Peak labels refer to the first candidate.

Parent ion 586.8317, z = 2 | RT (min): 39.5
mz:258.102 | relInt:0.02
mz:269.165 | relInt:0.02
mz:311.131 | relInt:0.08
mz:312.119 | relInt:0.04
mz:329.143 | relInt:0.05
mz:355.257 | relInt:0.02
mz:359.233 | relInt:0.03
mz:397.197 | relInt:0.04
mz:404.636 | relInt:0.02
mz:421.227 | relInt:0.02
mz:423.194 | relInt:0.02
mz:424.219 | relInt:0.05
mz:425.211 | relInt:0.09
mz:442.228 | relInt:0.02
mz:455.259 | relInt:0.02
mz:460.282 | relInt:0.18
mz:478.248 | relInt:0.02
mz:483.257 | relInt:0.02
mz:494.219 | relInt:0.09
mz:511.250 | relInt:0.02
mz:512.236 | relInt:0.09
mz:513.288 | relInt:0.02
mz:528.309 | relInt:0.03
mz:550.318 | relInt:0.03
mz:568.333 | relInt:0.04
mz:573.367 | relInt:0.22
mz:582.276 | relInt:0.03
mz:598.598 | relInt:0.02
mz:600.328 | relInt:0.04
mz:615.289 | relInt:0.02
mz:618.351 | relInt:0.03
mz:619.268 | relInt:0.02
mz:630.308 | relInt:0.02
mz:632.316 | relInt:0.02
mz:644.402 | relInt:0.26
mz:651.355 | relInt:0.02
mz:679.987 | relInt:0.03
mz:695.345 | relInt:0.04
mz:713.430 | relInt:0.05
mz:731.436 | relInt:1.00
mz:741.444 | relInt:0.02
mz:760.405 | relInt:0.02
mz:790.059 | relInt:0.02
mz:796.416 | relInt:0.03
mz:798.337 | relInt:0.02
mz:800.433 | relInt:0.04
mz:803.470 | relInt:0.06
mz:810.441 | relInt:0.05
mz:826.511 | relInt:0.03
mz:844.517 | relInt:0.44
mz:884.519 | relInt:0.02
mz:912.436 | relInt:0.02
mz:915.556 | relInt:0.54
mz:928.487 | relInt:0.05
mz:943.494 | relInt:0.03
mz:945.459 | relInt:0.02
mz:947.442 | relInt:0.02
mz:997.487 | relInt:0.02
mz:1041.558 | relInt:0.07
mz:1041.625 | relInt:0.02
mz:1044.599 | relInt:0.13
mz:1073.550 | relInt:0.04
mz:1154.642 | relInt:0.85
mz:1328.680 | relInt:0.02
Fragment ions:
359.233  y3 +ARL
460.282  y4 +T
573.367  y5 +L
644.402  y6 +A
731.436  y7 +S
844.517  y8 +L
915.556  y9 +A
1044.599  y10 +E
258.102  b2 +QE
329.143  b3 +A
442.228  b4 +L
1041.558  b10
713.430  y7-H2O
826.511  y8-H2O
311.131  b3-H2O
312.119  b3-NH3
424.219  b4-H2O
511.250  b5-H2O
512.236  b5-NH3
582.276  b6-H2O
796.416  b8-H2O
Proposed sequence: QEALSALTARL (confident, 99%)
Modified residues: none; Monoisotopic mass: 1171.6561 Da; Backbone bonds with an ion: 9 of 10; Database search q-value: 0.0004; Taxon: Homo sapiens; Neutral mass: 1171.649 Da

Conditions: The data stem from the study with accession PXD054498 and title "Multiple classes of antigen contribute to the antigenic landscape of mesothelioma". Sample species: Homo sapiens. The sample: material: pleural effusion cells; clinical group: epithelioid malignant pleural mesothelioma; extract: HLA class I peptides (W6/32 immunoprecipitation). These are peptides measured without any protease digest. Run on Bruker Daltonics timsTOF series.